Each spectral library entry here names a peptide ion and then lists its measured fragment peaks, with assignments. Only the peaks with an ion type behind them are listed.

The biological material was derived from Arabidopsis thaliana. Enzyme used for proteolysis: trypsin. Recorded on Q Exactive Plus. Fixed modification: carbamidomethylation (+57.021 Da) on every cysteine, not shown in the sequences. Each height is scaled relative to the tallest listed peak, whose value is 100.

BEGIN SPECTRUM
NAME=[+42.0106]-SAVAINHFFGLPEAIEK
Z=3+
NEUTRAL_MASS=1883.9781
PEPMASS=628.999
MZ	RelativeIntensity [%]	label
130.086	12.7	y1-NH3+
143.118	31.1	int. AV-CO
147.112	19.9	y1+
157.133	13.6	int. AI-CO
171.112	13.6	int. AV
183.076	70.3	b2-H2O+
185.128	7.3	int. AI
201.087	30.2	b2+
227.102	20.4	int. PE
252.109	19.8	int. NH
258.144	23.7	y2-H2O+
272.159	34.1	a3+
276.154	25.4	y2+
285.135	7.6	int. HF
298.139	33.7	int. PEA
300.154	54.8	b3+
343.688	23.5	y6++
365.190	9.5	int. INH
371.192	22.8	b4+
389.239	13.5	y3+
399.177	9.9	int. NHF
411.223	11.8	int. LPEA
436.228	14.5	int. AINH
460.276	20.4	y4+
540.262	10.8	int. PEAIE
644.340	17.7	y11++
686.370	100.0	y6+
701.360	13.2	y12++
735.379	11.1	b7+
757.901	9.7	y13++
784.907	7.2	y14-NH3++
793.420	45.9	y14++
842.958	8.5	y15++
843.461	10.4	y15++ isotope
856.473	32.1	y8+
882.451	11.8	b8+
1003.543	44.3	y9+
1086.535	23.1	b10+
1150.611	28.9	y10+
END SPECTRUM
Certainty: firm